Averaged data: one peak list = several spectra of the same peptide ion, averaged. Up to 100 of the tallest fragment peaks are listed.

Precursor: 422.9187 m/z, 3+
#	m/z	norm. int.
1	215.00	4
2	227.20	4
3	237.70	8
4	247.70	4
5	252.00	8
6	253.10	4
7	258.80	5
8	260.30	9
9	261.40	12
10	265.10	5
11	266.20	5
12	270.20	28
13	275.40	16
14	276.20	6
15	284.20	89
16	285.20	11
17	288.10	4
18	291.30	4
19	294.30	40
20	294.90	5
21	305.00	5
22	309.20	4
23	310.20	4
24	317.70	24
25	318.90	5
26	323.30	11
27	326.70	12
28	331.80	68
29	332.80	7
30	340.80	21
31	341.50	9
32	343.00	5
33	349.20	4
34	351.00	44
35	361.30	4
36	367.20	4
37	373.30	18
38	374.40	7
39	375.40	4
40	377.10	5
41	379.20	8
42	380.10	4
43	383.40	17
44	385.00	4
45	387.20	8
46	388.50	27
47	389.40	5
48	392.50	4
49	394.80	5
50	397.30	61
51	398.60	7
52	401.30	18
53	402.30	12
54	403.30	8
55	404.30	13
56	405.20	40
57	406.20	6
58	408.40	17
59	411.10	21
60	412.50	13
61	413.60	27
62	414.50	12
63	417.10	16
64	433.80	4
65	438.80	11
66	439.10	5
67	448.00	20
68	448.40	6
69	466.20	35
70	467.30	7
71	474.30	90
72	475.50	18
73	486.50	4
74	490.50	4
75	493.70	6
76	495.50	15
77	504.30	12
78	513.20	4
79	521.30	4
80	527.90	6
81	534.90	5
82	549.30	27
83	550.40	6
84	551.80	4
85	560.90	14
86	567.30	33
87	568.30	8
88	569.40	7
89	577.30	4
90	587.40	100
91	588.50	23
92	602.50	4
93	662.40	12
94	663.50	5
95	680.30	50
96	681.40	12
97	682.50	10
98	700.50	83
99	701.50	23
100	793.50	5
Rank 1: DHNVTLITLLK
Assignment confidence: near certain, 99%
Not ruled out: none in contention
Formula: C57H99N15O17
Protein: Uncharacterized FAD-binding protein C12C2.03c (SPBC12C2.03c, Q09744)
Residues whose order the peaks leave open: D1-N3
What each peak is:
ion	m/z
y2	260.30
y3	373.30
y4	474.30
y4 2+	237.70
y5	587.40
y5 2+	294.30
y6	700.50
y6 2+	351.00
y7 2+	401.30
b3	367.20
b4	466.20
b5	567.30
b5 2+	284.20
b6	680.30
b6 2+	340.80
b7	793.50
b7 2+	397.30
b8 2+	448.00
b9 2+	504.30
b10 2+	560.90
b6-H2O 2+	331.80
precursor-H2O 3+	417.10
b4 isotope	467.30
b5 isotope	568.30
y5 isotope	588.50
b6 isotope	681.40
y6 isotope	701.50

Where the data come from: Sample species: Schizosaccharomyces pombe. The experiment used CID for fragmentation. Low-resolution MS/MS; allow 0.5 m/z on fragment masses.